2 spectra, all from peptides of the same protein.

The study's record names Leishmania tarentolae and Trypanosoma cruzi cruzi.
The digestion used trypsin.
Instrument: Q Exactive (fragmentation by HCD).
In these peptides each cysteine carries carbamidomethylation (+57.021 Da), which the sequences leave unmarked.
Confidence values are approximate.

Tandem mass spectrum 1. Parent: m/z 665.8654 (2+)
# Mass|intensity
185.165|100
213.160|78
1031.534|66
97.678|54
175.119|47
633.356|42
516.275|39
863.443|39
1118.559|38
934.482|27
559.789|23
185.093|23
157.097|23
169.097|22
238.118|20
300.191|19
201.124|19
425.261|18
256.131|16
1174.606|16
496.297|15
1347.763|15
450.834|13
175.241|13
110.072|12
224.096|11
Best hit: VLSPATEHAHLR
Conf.: high, 99%
Fragment annotation: {"110.072": "imm(H)", "157.097": "internal SP-CO", "169.097": "internal PA", "175.119": "y1", "185.093": "internal SP", "185.165": "a2", "201.124": "internal LS", "213.160": "b2", "300.191": "b3", "425.261": "y3", "496.297": "y4", "516.275": "y9(2+)", "559.789": "y10(2+)", "633.356": "y5", "863.443": "y7", "934.482": "y8", "1031.534": "y9", "1118.559": "y10"}

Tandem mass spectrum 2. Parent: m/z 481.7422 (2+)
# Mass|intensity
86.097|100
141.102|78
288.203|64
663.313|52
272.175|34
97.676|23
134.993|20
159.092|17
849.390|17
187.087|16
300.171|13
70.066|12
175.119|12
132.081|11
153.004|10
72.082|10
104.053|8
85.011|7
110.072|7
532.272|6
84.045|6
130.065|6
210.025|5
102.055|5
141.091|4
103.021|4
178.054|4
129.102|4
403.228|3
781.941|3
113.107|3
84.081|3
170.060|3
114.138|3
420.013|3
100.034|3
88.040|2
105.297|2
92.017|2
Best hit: LWMEDIR
Conf.: high, 99%
Fragment annotation: {"84.045": "imm(E-H2O)", "86.097": "imm(L/I)", "88.040": "imm(D)", "102.055": "imm(E)", "104.053": "imm(M)", "159.092": "imm(W)", "175.119": "y1", "272.175": "a2", "288.203": "y2", "300.171": "b2", "403.228": "y3", "532.272": "y4", "663.313": "y5", "849.390": "y6"}

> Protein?
Uncharacterized protein (LtaPh_3317300, A0A640KWM2, Leishmania tarentolae).

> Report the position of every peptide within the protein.
LWMEDIR (252-258), VLSPATEHAHLR (446-457).

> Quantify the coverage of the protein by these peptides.
Coverage = 19/526 residues = 4%.